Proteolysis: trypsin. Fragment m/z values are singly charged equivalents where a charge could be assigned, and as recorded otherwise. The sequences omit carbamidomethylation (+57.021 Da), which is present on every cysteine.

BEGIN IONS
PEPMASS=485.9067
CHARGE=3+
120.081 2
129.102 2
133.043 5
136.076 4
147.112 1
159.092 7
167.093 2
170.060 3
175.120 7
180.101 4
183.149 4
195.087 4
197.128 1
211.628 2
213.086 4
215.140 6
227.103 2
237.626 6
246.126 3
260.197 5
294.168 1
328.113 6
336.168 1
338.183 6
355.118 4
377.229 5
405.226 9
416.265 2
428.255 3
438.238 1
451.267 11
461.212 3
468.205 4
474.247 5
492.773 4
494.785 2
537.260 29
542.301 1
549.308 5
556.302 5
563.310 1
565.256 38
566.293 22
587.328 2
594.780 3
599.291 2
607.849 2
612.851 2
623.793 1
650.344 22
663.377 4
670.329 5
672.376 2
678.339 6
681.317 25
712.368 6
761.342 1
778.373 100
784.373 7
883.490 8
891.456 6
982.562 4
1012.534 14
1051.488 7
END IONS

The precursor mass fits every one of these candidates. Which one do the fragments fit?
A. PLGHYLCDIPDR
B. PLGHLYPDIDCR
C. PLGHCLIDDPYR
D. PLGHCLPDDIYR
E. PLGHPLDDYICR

D, that is, PLGHCLPDDIYR.

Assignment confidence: very high
Peak annotations:
y6: 778.37
b5: 565.26
a5: 537.26
y5: 681.32
a6: 650.34
y4: 566.29
y3: 451.27
b4: 405.23
y8: 1051.49
y1: 175.12
b6: 678.34
int PDD: 328.11
y7: 891.46
y2: 338.18
imm C(cam): 133.04
a4: 377.23
int LGHC: 468.21
a2: 183.15
int GHC: 355.12
int GH: 195.09
imm Y: 136.08
int PD: 213.09
y9^2+: 594.78
int GH-CO: 167.09
y6-NH3: 761.34